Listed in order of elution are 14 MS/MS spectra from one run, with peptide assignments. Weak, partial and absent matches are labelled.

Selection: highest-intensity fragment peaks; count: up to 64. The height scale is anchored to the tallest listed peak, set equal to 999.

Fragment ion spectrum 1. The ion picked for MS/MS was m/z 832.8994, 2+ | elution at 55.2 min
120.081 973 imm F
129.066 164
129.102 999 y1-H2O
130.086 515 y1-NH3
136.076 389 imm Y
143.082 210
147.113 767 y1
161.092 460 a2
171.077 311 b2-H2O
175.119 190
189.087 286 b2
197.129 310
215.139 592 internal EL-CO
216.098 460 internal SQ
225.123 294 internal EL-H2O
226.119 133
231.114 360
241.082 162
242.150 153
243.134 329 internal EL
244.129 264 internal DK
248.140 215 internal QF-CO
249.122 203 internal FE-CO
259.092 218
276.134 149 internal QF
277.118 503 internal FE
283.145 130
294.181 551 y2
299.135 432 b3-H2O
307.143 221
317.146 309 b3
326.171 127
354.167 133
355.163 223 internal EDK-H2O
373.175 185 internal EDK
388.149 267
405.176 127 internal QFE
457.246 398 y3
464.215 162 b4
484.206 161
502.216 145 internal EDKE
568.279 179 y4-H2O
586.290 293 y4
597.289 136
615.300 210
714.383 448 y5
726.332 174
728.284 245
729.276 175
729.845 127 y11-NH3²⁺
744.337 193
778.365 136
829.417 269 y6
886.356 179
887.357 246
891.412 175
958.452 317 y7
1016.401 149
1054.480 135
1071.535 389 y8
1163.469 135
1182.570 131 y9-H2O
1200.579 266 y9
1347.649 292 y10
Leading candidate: TSQFELEDKEYFK at M+1
Probability: 99%
Explained intensity: 71%
Protein match: Flagellar M-ring protein FliF (fliF, Q73NE0)
Position in protein: 452-464

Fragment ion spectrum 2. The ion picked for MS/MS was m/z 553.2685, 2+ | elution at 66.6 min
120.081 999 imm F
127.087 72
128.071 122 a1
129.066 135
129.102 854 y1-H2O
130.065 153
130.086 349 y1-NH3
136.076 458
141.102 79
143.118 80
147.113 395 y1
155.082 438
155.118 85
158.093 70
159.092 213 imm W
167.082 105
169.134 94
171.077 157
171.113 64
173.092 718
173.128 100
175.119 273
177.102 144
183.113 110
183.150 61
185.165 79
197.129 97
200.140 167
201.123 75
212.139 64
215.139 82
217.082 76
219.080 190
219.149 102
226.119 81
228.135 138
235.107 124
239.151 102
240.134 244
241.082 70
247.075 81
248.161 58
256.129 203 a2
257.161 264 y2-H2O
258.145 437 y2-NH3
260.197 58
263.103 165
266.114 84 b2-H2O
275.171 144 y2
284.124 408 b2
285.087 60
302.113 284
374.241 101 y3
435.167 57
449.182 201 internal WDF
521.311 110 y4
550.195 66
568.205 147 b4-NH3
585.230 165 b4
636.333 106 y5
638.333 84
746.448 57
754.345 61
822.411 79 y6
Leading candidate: [+26.0157]-EQWDFVQK
Probability: 90%
Explained intensity: 47%
Protein match: Phosphoribosylaminoimidazole-succinocarboxamide synthase (purC, Q73PW0)
Position in protein: 173-180

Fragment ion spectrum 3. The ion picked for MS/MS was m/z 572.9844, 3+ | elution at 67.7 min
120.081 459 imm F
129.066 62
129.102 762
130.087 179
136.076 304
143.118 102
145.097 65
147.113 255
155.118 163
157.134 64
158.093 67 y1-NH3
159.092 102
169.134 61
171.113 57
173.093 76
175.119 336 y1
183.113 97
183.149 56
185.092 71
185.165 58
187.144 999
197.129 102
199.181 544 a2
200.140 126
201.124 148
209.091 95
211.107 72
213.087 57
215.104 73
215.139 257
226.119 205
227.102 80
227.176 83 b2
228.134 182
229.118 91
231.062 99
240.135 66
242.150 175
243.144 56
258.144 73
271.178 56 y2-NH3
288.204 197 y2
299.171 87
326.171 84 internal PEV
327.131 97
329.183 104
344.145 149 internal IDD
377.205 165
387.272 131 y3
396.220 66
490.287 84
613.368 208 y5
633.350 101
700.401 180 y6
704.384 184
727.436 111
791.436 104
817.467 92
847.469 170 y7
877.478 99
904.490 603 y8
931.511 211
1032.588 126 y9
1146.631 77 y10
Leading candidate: IIDDLNKGFSPEVLR at M+1
Probability: 99%
Explained intensity: 33%
Protein match: ABC transporter, ATP-binding/permease protein (TDE_0691, Q73PV5)
Position in protein: 35-49

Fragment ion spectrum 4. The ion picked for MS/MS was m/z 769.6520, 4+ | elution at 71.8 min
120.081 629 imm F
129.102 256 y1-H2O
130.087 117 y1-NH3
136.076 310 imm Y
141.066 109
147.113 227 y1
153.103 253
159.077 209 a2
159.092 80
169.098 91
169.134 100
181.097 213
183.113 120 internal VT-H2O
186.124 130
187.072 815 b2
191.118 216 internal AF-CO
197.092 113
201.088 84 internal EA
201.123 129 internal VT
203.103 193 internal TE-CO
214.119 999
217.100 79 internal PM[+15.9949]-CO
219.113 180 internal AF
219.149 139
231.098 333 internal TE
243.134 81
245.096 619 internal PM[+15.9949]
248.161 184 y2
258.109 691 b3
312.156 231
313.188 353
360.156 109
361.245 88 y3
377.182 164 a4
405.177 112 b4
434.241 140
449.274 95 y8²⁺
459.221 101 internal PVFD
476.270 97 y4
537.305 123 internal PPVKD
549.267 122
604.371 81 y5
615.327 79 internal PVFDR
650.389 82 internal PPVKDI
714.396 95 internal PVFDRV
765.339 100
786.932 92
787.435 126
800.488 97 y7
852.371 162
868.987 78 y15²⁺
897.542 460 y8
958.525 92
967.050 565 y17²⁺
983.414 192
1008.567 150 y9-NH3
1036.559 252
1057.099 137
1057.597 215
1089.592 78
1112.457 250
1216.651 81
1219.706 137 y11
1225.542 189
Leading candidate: GEAFVTEYPM[+15.9949]PVFDRVPPQPPVKDITK at M+2
Probability: 98%
Explained intensity: 60%
Protein match: Glycine reductase complex selenoprotein GrdB2 (grdB-2, Q73KU8)
Position in protein: 199-225

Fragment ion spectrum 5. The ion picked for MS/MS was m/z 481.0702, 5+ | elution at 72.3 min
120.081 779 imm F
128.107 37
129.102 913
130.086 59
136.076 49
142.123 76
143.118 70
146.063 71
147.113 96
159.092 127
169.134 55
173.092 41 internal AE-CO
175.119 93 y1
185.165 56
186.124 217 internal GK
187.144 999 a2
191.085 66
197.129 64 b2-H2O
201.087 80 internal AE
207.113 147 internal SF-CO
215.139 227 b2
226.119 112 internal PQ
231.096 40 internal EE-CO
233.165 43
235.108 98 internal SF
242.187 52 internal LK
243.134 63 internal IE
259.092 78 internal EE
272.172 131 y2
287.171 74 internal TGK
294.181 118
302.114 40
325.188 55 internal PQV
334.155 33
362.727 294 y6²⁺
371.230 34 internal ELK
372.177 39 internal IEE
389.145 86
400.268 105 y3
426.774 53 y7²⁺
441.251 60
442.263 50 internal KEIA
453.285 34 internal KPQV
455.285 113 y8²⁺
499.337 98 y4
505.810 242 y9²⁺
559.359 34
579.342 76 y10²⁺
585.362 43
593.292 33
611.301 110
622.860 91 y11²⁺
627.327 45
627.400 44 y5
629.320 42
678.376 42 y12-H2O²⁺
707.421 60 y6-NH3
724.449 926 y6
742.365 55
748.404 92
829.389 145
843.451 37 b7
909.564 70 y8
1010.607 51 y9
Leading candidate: TIEELKEIAESFTGKPQVKPR at M+1
Probability: 99%
Explained intensity: 69%
Protein match: Citrate lyase alpha chain (citF, Q73M78)
Position in protein: 456-476

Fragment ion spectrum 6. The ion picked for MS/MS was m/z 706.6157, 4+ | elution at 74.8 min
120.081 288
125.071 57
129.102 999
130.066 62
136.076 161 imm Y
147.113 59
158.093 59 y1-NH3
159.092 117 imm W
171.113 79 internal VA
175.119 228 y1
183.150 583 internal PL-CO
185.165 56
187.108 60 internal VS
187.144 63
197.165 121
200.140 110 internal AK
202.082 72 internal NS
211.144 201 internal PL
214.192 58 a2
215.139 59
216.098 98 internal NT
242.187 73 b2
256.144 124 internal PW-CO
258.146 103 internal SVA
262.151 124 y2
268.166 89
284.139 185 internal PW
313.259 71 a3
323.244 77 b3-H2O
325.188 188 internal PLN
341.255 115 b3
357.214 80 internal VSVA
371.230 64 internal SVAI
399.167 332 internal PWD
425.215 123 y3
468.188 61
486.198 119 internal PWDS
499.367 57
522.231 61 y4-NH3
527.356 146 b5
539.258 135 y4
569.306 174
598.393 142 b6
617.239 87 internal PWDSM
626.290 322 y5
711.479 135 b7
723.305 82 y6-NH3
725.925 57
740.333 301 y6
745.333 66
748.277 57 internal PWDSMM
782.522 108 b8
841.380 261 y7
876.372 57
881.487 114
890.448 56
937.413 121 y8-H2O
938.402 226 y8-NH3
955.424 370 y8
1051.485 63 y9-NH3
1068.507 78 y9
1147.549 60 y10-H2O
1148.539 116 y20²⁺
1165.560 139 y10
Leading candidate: KIVSVAIAKPWDSMMPLNTNSNYSR at M+1
Probability: 99%
Explained intensity: 73%
Protein match: Oligopeptide/dipeptide ABC transporter, peptide-binding protein (TDE_1273, Q73N82)
Position in protein: 38-62

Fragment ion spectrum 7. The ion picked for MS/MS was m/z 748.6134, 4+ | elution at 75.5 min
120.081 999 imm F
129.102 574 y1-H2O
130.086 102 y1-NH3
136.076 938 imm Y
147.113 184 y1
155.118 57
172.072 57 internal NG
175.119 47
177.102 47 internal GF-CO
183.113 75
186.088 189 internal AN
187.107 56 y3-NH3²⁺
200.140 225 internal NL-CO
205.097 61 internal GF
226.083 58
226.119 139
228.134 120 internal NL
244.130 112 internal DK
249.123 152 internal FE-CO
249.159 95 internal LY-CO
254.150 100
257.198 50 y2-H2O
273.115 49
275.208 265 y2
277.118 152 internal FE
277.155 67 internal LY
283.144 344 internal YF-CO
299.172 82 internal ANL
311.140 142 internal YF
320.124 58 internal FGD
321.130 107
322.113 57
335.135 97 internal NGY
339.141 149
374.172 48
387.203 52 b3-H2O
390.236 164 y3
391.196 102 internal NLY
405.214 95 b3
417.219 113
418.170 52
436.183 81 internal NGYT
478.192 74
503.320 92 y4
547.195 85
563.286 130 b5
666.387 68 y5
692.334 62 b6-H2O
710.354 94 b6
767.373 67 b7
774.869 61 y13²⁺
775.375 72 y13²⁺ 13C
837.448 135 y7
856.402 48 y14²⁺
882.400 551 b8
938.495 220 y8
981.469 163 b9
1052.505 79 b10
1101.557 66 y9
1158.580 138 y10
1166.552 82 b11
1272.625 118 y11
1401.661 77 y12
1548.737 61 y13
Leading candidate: KFETGFGDVANLYFENGYTGNYIDKK at M+1
Probability: 99%
Explained intensity: 87%
Protein match: Outer membrane protein assembly factor BamA (TDE_2601, Q73JH4)
Position in protein: 311-336

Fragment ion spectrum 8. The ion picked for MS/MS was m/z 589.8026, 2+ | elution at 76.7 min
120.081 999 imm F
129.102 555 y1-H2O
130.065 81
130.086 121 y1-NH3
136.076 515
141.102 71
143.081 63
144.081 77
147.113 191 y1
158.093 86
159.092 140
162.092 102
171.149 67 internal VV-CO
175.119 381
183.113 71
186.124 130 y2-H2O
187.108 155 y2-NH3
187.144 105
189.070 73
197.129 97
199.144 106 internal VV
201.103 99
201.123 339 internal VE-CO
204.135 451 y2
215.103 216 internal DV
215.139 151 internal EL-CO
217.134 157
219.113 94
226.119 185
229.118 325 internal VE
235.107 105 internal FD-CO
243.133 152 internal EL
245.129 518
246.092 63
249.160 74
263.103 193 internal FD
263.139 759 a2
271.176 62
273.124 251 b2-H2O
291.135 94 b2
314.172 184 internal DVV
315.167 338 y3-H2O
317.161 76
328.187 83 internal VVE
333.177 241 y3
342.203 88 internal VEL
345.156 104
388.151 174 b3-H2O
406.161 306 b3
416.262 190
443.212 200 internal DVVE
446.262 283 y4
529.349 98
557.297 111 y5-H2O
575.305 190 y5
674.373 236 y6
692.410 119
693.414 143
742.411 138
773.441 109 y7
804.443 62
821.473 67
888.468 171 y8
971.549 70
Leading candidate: [+42.0106]-TFDVVELEGK
Probability: 90%
Explained intensity: 66%
Protein match: Galactose/glucose-binding lipoprotein (mglB, Q73KK1)
Position in protein: 151-160

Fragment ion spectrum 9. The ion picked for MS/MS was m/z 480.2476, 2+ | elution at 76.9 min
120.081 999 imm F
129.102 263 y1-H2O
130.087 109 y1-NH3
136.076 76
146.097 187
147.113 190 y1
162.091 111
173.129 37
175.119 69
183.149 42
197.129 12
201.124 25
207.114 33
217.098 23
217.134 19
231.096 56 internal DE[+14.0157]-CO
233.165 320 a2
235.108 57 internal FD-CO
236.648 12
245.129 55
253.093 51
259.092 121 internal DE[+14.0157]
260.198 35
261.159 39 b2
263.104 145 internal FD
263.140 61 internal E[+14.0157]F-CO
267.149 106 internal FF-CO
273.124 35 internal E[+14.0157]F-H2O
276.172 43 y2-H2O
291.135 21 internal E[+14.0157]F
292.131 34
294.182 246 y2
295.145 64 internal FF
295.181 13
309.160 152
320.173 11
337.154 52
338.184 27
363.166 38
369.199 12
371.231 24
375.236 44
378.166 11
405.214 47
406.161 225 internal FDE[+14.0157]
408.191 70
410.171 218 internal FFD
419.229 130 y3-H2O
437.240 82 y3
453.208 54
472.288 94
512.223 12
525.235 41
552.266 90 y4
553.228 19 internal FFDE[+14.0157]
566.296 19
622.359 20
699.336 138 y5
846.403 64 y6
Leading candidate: IFFDE[+14.0157]FK
Probability: 90%
Explained intensity: 71%
Protein match: Flagellar filament outer layer protein FlaA, putative (TDE_1408, Q73MU9)
Position in protein: 204-210

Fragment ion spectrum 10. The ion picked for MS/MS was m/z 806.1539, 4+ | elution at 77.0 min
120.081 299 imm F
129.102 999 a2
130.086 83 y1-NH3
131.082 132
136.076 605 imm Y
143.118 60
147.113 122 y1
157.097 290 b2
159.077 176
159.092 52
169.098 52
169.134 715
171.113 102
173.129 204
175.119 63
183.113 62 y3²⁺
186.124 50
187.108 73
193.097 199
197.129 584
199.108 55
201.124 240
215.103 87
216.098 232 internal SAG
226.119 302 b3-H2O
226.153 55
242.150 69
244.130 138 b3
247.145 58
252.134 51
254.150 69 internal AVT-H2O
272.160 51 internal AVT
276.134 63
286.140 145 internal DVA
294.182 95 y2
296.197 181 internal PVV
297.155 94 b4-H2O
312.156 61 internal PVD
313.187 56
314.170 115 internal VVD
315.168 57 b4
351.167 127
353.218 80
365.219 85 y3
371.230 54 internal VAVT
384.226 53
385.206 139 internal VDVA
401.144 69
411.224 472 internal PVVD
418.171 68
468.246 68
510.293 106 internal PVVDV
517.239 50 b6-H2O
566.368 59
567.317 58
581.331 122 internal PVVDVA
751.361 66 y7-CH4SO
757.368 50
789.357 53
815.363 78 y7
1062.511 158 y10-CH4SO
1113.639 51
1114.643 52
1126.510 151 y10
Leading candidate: GVSAGYPVVDVAVTVLDGKEHPVDSSEM[+15.9949]AFK at M+2
Probability: 90%
Explained intensity: 58%
Protein match: Elongation factor G (TDE_0947, Q73P52)
Position in protein: 544-574

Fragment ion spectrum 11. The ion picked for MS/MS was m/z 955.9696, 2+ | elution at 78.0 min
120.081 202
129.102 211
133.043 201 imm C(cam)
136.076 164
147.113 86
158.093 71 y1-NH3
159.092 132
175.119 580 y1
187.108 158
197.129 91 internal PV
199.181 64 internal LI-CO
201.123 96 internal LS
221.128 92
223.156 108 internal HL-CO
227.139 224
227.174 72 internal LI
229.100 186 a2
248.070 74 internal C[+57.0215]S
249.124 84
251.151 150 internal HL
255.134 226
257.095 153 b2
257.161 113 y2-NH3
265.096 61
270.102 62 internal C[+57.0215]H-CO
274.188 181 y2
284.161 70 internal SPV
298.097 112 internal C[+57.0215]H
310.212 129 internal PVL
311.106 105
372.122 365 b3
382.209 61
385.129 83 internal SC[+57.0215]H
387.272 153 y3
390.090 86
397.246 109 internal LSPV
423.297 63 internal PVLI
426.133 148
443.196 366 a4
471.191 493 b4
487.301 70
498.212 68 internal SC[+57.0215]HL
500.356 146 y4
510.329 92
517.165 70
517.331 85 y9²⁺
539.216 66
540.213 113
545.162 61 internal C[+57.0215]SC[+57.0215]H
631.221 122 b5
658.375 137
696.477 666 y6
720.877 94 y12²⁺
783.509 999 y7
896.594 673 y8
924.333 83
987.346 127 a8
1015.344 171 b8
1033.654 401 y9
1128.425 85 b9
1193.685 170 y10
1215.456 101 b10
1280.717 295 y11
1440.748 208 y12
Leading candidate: C[+39.9949]IDVC[+57.0215]SC[+57.0215]HLSPVLIVR
Probability: 75%
Alternatives: none of these, 25%

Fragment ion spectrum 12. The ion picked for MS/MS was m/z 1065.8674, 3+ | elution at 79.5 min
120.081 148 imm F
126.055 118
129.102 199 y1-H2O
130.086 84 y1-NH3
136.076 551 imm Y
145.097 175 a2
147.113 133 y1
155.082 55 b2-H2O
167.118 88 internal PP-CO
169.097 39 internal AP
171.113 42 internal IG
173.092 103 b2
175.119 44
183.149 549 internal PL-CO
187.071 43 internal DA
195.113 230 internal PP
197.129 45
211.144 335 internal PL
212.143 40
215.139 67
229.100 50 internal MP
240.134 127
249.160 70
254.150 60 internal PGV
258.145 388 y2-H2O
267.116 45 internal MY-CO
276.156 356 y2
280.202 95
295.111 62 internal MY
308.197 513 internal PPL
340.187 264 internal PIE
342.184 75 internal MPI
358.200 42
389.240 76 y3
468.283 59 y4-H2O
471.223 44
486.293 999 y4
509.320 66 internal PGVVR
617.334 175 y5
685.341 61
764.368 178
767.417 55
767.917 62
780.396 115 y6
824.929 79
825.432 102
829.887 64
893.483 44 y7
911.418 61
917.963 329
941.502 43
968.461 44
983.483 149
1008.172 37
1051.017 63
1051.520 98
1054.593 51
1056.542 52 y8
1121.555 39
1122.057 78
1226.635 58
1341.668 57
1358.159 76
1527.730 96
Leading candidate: TAPPLPGVVRPFGMIGDDADMYIYMPIEK at M+2
Probability: 90%
Explained intensity: 71%
Protein match: Lipoprotein, putative (TDE_2662, Q73JB3)
Position in protein: 29-57

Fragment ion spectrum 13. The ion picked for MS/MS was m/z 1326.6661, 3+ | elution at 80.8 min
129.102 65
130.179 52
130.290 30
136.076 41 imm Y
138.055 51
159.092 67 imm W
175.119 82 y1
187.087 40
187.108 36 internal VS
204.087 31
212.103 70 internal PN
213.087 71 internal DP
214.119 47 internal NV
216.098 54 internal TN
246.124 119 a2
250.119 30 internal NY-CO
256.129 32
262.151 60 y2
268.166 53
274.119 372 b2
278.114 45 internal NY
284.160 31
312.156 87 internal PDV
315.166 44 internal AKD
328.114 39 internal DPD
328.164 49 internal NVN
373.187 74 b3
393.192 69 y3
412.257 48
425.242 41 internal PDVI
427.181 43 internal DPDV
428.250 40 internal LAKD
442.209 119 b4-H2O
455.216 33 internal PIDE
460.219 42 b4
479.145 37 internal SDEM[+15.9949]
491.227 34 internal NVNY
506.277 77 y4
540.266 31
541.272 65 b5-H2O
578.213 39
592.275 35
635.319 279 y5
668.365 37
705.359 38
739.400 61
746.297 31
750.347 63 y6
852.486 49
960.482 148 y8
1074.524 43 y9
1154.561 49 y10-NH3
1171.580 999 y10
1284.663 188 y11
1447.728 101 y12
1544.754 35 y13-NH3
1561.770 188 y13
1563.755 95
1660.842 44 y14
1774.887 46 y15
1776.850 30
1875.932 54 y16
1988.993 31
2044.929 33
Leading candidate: SWVSVSDEM[+15.9949]VLAKDPDVILTNVNYIPNPIDEIMSR at M+2
Probability: 99%
Explained intensity: 82%
Protein match: Iron compound ABC transporter, periplasmic iron compound-binding protein, putative (TDE_2234, Q73KI4)
Position in protein: 231-265

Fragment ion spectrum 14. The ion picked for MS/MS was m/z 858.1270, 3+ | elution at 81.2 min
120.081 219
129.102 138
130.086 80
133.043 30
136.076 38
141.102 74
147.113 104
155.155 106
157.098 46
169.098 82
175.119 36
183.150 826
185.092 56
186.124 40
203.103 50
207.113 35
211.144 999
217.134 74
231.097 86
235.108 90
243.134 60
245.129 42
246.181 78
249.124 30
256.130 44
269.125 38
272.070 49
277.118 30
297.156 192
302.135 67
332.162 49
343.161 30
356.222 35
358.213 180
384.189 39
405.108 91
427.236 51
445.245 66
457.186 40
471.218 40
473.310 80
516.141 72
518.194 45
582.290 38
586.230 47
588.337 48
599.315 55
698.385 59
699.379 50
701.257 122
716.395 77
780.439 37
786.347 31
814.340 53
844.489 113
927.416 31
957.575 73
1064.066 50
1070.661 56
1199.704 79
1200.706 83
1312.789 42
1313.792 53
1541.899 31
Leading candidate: unidentified

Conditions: Material from Treponema denticola ATCC 35405 was analysed. The sample: strain: ATCC 35405. The protease here was trypsin. Mass spectrometer Q Exactive, fragmentation HCD.